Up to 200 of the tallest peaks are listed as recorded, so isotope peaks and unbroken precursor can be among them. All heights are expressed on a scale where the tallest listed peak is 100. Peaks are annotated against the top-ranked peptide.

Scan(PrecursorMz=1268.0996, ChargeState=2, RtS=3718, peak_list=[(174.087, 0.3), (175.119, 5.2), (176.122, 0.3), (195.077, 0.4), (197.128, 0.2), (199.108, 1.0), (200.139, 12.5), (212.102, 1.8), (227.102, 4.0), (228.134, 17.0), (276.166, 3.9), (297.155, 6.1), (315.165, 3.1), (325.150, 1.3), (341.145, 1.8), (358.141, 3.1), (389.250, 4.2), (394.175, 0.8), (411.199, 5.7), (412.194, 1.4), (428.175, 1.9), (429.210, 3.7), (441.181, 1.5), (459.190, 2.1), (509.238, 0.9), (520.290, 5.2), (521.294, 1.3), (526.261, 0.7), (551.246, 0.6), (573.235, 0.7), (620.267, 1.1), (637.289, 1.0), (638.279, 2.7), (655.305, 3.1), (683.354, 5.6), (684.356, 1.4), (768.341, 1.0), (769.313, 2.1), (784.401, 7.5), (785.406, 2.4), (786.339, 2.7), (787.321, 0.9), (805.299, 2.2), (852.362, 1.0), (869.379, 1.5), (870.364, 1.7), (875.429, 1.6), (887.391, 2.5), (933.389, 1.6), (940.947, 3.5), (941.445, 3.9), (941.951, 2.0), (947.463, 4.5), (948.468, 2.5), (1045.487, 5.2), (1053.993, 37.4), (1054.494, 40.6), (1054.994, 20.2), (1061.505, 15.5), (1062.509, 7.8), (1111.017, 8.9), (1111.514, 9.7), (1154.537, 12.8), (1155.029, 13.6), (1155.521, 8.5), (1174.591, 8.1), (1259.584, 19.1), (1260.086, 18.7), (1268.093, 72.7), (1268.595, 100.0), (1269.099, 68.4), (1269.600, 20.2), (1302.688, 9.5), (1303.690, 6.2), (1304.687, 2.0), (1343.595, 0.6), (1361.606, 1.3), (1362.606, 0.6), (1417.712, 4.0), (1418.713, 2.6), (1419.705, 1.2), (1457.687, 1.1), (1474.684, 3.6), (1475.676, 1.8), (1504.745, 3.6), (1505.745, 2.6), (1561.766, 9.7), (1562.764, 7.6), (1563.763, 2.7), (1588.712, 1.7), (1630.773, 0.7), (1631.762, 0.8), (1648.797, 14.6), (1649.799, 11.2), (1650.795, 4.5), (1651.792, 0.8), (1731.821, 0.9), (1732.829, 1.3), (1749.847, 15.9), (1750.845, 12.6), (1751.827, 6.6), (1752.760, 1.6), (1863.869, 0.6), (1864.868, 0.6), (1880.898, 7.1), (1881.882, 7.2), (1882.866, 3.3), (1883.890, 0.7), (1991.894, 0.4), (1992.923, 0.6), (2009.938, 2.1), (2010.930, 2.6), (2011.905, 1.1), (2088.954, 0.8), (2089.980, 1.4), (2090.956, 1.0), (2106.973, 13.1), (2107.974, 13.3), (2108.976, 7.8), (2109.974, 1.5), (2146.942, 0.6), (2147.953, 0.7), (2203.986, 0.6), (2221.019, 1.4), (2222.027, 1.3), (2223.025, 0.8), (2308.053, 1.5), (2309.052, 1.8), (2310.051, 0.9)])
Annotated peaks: 175.119 y1 +R; 276.166 y2 +T; 389.250 y3 +L; 520.290 y4 +M; 683.354 y5 +Y; 784.401 y6 +T; 947.463 y7 +Y; 1061.505 y8 +N; 1174.591 y9 +I; 1302.688 y10 +K; 1417.712 y11 +D; 1504.745 y12 +S; 1561.766 y13 +G; 1648.797 y14 +S; 1749.847 y15 +T; 875.429 y15²⁺; 1880.898 y16 +M; 940.947 y16²⁺; 2009.938 y17 +E; 2106.973 y18 +P; 1053.993 y18²⁺; 2221.019 y19 +N; 1111.017 y19²⁺; 2308.053 y20 +S; 1154.537 y20²⁺; 228.134 b2 +NL; 315.165 b3 +S; 429.210 b4 +N; 526.261 b5 +P; 655.305 b6 +E; 786.339 b7 +M; 887.391 b8 +T; 1361.606 b13; 1474.684 b14 +I; 1588.712 b15 +N; 2146.942 b19; 1630.773 y14-H2O; 1631.762 y14-NH3; 1731.821 y15-H2O; 1732.829 y15-NH3; 1863.869 y16-NH3; 2088.954 y18-H2O; 1045.487 y18-NH3²⁺; 2203.986 y19-NH3; 297.155 b3-H2O; 411.199 b4-H2O; 509.238 b5-NH3; 637.289 b6-H2O; 638.279 b6-NH3; 769.313 b7-NH3; 869.379 b8-H2O; 870.364 b8-NH3; 1343.595 b13-H2O; 200.139 a2; 1259.584 precursor-NH3²⁺; 1268.093 precursor²⁺; 199.108 internal-PE-CO; 212.102 internal-NP; 227.102 internal-PE; 341.145 internal-NPE; 358.141 internal-PEM; 428.175 internal-SNPE; 459.190 internal-PEMT; 176.122 y1 M+1; 521.294 y4 M+1; 684.356 y5 M+1; 785.406 y6 M+1; 941.445 y16²⁺ M+1; 941.951 y16²⁺ M+2; 948.468 y7 M+1; 1054.494 y18²⁺ M+1; 1054.994 y18²⁺ M+2; 1062.509 y8 M+1; 1111.514 y19²⁺ M+1; 1155.029 y20²⁺ M+1; 1155.521 y20²⁺ M+2; 1260.086 precursor-NH3²⁺ M+1; 1268.595 precursor²⁺ M+1; 1269.099 precursor²⁺ M+2; 1269.600 precursor²⁺ M+3; 1303.690 y10 M+1; 1304.687 y10 M+2; 1362.606 b13 M+1; 1418.713 y11 M+1; 1419.705 y11 M+2; 1475.676 b14 M+1; 1505.745 y12 M+1; 1562.764 y13 M+1; 1563.763 y13 M+2; 1649.799 y14 M+1; 1650.795 y14 M+2; 1651.792 y14 M+3; 1750.845 y15 M+1; 1864.868 y16-NH3 M+1; 2010.930 y17 M+1; 2107.974 y18 M+1; 2108.976 y18 M+2; 2109.974 y18 M+3; 2147.953 b19 M+1; 2222.027 y19 M+1; 2223.025 y19 M+2; 2309.052 y20 M+1; 2310.051 y20 M+2
Ranked matches:
- NLSNPEMTSGSDKINYTYMLTR 99%
Modified residues: none
Elemental formula: C107H171N29O38S2
Calculated mass: 2534.1781 Da
Mass error: +2.6 ppm
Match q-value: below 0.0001
Protein match: NF-kappa-B-repressing factor (Nkrf, Q8BY02)
Protein's organism: Mus musculus
Order taken from the database: N1-L2

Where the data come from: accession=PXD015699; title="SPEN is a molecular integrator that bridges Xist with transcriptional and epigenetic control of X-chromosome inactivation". Sample source (organism): Mus musculus. Conditions of this sample: material: nuclear extract; extract: GFP-trap immunoprecipitate. The peptides result from digestion with trypsin. Recorded with HCD fragmentation (instrument: Q Exactive HF-X).